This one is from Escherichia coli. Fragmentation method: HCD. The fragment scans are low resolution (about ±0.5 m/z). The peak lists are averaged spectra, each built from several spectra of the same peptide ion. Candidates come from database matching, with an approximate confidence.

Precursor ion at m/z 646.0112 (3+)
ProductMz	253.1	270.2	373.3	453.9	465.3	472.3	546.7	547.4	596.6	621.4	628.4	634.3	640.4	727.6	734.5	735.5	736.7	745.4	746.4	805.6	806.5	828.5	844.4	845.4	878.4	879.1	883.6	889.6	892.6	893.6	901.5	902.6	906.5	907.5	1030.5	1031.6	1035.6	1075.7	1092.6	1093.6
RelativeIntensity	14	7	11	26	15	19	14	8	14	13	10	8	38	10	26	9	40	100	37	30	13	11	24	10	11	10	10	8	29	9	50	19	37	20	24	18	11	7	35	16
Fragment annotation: {"y(6)": 734.5, "y(7)": 805.6, "y(8)": 906.5, "y(8)(2+)": 453.9, "y(9)": 1035.6, "y(10)": 1092.6, "y(10)(2+)": 546.7, "y(11)(2+)": 596.6, "b(4)": 472.3, "b(7)": 745.4, "b(7)(2+)": 373.3, "b(8)": 844.4, "b(9)": 901.5, "b(10)": 1030.5, "y(8)-17": 889.6, "y(10)-17": 1075.7, "p-18(3+)": 640.4, "y(6)+i": 735.5, "b(7)+i": 746.4, "y(7)+i": 806.5, "b(8)+i": 845.4, "b(9)+i": 902.6, "y(8)+i": 907.5, "b(10)+i": 1031.6, "y(10)+i": 1093.6}
Best hit: SRLDGTDVGETAL[+6.0201]RPSQK
Certainty: 90%
Not ruled out: n/a
PTMs: a heavy SILAC label on L13; Molecular formula: C73[13C]6H136N26O30; Matched intensity: 75%; Bond coverage: 7 of 17; Protein match: Mechanosensitive channel MscK (mscK, P77338); Protein positions: 184-201; Order not fixed by the main ion series: S1-D4, G5-D7, L13-K18